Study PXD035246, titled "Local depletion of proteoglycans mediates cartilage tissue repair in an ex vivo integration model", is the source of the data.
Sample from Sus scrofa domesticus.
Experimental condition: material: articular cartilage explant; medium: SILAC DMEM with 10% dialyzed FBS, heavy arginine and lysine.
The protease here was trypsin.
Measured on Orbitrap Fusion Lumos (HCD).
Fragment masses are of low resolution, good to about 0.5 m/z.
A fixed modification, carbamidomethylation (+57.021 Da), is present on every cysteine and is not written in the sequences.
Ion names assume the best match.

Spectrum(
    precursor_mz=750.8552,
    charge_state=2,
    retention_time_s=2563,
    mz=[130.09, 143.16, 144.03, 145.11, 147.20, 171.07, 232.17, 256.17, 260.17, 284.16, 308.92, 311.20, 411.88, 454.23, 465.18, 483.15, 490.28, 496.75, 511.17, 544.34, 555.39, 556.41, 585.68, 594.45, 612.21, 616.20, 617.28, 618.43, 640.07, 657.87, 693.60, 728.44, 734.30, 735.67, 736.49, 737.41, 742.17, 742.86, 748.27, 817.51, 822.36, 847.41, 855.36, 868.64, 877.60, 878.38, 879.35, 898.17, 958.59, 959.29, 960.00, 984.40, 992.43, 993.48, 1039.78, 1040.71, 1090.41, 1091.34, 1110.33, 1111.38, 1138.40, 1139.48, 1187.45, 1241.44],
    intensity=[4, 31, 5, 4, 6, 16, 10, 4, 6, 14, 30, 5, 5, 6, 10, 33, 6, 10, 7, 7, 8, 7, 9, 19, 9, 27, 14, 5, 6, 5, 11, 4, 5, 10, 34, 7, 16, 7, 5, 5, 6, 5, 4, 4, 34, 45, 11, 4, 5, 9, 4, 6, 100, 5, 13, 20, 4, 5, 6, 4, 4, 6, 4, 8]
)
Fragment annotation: 147.20 [y1]; 260.17 [y2]; 490.28 [y4]; 734.30 [y6]; 847.41 [y7]; 984.40 [y8]; 657.87 [y11++]; 693.60 [y12++]; 1110.33 [b10]; 1241.44 [b11]; 130.09 [y1-NH3]; 256.17 [b3-H2O]; 878.38 [b8-H2O]; 742.17 [precursor-H2O++]; 1111.38 [b10 M+1]
Best hit: DASDQHIEDVMLK
Match probability: 99%
Mods: none | Calculated mass: 1499.6926 Da | Share of listed intensity explained: 18% | Bond coverage: 9 of 12 | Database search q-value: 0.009 | From protein: Collagen type IX alpha 2 chain (COL9A2, A0A4X1VU67) | Position in protein: 647-659 | Taxon: Sus scrofa | Order not shown by the fragments: S3-Q5, E8-D9